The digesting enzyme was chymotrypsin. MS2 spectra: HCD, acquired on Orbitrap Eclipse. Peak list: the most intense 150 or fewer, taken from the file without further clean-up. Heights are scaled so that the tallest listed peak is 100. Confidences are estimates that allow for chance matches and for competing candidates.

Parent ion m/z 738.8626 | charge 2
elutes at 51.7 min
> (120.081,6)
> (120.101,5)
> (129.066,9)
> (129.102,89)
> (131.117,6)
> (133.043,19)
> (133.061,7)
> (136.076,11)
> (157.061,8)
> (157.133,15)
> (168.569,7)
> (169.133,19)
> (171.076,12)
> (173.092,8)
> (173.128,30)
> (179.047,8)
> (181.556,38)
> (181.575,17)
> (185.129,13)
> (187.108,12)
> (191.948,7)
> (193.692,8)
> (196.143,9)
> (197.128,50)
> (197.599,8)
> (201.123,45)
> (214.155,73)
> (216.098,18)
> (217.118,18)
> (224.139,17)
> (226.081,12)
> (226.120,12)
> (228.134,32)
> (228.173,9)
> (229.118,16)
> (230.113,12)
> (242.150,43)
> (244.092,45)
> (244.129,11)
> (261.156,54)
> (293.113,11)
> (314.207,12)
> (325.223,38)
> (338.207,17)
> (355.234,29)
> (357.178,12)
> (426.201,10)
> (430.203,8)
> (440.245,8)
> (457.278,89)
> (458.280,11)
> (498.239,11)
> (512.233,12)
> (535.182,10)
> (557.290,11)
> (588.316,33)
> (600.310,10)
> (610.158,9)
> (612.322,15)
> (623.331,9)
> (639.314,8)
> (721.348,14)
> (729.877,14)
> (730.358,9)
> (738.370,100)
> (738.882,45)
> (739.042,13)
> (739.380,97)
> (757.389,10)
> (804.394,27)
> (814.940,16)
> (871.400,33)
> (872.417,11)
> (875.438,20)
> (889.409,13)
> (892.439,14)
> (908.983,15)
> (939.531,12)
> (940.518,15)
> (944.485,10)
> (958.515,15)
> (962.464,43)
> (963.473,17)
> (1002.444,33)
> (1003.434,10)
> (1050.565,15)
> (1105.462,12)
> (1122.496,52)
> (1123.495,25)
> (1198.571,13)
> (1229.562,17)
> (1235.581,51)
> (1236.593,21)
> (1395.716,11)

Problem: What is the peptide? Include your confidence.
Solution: QLLC(+57.02)SATDMPVKN (secure)

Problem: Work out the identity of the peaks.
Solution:
  133.043 Imm-C(cam)
  133.061 y1
  169.133 internal PV-CO
  173.092 internal AT
  197.128 internal PV
  214.155 a2
  224.139 b2-H2O
  228.173 internal VK
  242.150 b2
  244.129 y2-NH3
  261.156 y2
  325.223 internal PVK
  338.207 b3-NH3
  355.234 b3
  457.278 y4
  458.280 y4 13C
  498.239 b4-NH3
  588.316 y5
  730.358 p-NH3^2
  804.394 y7
  871.400 b8-H2O
  875.438 y8
  889.409 b8
  962.464 y9
  963.473 y9 13C
  1002.444 b9-H2O
  1003.434 b9-NH3
  1105.462 y10-NH3
  1122.496 y10
  1123.495 y10 13C
  1198.571 b11-H2O
  1235.581 y11
  1236.593 y11 13C

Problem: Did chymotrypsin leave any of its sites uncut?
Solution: Missed sites: 2, after L2 and L3.

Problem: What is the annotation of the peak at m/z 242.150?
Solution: Peak m/z 242.150 -> b2: the first 2 residues (QL), charge 1+.

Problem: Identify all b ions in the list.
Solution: b2, b3 and b8.